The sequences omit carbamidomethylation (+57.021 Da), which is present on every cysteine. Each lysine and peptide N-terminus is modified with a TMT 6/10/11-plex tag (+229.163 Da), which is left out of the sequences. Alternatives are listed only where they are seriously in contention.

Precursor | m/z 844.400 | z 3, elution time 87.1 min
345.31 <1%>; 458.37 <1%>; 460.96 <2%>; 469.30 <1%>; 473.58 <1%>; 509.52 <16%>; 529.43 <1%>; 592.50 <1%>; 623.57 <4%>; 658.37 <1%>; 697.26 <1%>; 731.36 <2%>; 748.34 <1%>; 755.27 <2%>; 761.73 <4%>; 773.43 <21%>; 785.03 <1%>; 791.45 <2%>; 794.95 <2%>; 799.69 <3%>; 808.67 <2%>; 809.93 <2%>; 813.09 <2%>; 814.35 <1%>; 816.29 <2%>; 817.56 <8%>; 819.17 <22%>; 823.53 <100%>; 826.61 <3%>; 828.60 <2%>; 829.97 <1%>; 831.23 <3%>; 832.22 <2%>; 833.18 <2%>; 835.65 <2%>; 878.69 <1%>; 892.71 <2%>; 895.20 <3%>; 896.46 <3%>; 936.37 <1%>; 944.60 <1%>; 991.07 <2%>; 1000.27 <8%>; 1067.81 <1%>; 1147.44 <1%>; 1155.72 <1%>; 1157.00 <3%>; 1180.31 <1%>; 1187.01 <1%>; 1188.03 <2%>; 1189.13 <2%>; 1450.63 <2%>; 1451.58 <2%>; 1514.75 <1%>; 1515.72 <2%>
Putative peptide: SGFARPGDVEFEDFSQPM[Oxidation]NR
Estimated confidence: very high, 99%
PTMs: oxidation on M18; Molecular formula: C107[13C]4H164N29[15N]O36S; Theoretical neutral mass: 2530.1750 Da; Intensity explained: 26%; Backbone bonds with an ion: 5 of 19; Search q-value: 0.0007; Source protein: Cdc42-interacting protein 4 (TRIP10, Q15642); Precursor neutral mass: 2530.178 Da; Order taken from the database: S1-D8, V9-E10, F11-E12, F14-Q16, P17-R20
Peak identities: 509.52 (b8^2) | 623.57 (b10^2) | 761.73 (b12^2) | 817.56 (a6) | 819.17 (b13^2) | 828.60 (b6-NH3) | 895.20 (y7) | 991.07 (b16-H2O^2) | 1000.27 (b16^2)

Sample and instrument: Sample: Homo sapiens. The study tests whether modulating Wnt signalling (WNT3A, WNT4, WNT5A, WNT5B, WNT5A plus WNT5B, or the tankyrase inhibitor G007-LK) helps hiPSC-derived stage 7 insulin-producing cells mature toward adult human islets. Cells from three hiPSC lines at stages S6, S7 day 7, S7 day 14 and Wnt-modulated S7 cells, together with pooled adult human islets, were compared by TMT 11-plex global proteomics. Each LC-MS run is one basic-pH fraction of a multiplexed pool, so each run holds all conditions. The proteins underwent trypsin digestion. Spectra were acquired by CID fragmentation; the instrument was Orbitrap Fusion. The fragment scans are low resolution (about ±0.5 m/z).